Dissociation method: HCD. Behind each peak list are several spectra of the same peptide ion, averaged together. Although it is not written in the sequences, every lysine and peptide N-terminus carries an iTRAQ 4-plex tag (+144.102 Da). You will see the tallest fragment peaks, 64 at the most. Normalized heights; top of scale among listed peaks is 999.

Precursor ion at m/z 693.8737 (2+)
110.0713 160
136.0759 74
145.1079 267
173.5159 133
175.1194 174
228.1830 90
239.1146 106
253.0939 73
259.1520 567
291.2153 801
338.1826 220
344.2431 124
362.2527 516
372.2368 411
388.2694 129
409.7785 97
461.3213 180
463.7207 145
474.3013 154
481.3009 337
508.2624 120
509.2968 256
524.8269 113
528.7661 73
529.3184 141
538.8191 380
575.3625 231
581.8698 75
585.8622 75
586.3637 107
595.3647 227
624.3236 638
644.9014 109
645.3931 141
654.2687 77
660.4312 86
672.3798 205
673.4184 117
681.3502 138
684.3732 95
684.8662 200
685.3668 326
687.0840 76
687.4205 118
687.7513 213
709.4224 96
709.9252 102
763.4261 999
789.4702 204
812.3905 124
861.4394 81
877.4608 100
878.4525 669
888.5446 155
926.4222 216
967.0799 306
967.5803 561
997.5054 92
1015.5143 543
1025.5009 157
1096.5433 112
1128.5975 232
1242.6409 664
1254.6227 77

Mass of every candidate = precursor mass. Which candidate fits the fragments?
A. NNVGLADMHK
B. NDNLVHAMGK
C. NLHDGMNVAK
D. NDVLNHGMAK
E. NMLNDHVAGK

C (NLHDGMNVAK).

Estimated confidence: 0.99
Peak identities: 110.0713 [H immonium], 145.1079 [tag ion], 253.0939 [HD internal], 259.1520 [b(1)], 291.2153 [y(1)], 344.2431 [a(2)], 362.2527 [y(2)], 372.2368 [b(2)], 461.3213 [y(3)], 463.7207 [b(7)^2+], 481.3009 [a(3)], 508.2624 [y(8)^2+], 509.2968 [b(3)], 575.3625 [y(4)], 624.3236 [b(4)], 681.3502 [b(5)], 684.8662 [parent-H2O^2+], 685.3668 [parent-NH3^2+], 763.4261 [y(6)], 812.3905 [b(6)], 878.4525 [y(7)], 926.4222 [b(7)], 997.5054 [y(8)-H2O], 1015.5143 [y(8)], 1025.5009 [b(8)], 1096.5433 [b(9)], 1128.5975 [y(9)]